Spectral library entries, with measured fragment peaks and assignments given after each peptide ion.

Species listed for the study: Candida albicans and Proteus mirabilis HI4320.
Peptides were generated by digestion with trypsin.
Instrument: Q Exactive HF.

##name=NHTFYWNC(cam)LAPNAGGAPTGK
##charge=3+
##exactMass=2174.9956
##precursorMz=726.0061
ProductMz,rel_int,assignment
120.081,100,imm. F
129.102,16,y1-H2O
130.086,9,y1-NH3
133.043,13,imm. C(cam)
136.076,32,imm. Y
147.112,13,y1
157.134,8,
159.092,22,imm. W
169.097,8,int AP
175.119,14,
199.180,10,
203.121,14,
204.134,12,y2
212.103,15,int PN
216.906,12,
219.149,12,
227.175,11,
231.112,9,
235.082,9,b2-NH3
252.108,15,b2
276.133,30,
301.128,12,int WN
302.835,11,
327.129,10,
376.217,8,
384.225,8,y4-H2O
402.236,40,y4
440.223,7,
463.253,11,
587.314,9,y7
615.361,15,
649.308,16,
658.358,11,y8
663.285,21,b5
762.393,17,
772.384,8,y9
861.463,15,
869.440,15,y10
963.413,7,b7
1077.537,19,
How sure: confident

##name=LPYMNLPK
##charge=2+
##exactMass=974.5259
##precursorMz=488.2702
ProductMz,rel_int,assignment
120.081,42,
129.102,68,y1-H2O
130.050,14,
130.086,28,y1-NH3
136.076,84,imm. Y
147.113,68,y1
153.102,29,
175.120,13,
183.150,77,a2
200.139,15,
201.105,18,
211.144,80,b2
217.137,13,
217.837,20,
226.155,15,y2-H2O
229.099,18,
233.129,65,int PY-CO
244.166,100,y2
246.091,13,int MN
260.143,13,
261.123,35,int PY
266.160,15,
267.115,20,
278.153,76,
302.801,23,
312.136,14,
342.187,14,
357.252,14,y3
359.176,16,int MNL
376.166,14,
409.154,26,int YMN
471.292,14,y4
490.281,14,
494.245,12,
506.208,42,int PYMN
591.294,16,a5
602.337,27,y5
619.291,22,b5
765.395,37,y6
766.389,14,
How sure: confident